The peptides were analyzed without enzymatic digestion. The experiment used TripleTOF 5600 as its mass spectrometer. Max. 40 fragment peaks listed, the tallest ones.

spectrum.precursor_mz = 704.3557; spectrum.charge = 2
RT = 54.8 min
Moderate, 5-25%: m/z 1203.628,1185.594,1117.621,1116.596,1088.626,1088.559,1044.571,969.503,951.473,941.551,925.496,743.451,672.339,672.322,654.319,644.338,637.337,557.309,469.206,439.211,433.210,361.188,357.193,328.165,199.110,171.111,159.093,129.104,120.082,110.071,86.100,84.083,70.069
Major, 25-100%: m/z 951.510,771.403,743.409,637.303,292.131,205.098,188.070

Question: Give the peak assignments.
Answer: Imm-F at 120.082, Imm-W at 159.093, internal PT at 199.110, y1 at 205.098, y2 at 292.131, b3 at 357.193, internal PTFS at 433.210, b4-17 at 469.206, y5 at 637.303, a6 at 644.338, b6-18 at 654.319, b6 at 672.339, a7 at 743.409, b7 at 771.403, b9 at 969.503, b11-18 at 1185.594

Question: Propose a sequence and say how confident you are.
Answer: AEREVSVPTFSW - almost certain, 99%

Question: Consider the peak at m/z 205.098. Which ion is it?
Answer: The peak at m/z 205.098 is y1: the last residue (W), charge 1+.

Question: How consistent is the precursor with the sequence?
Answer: The calculated m/z comes out at 704.3488, for an error of +9.8 ppm.

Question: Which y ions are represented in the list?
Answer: y1, y2 and y5.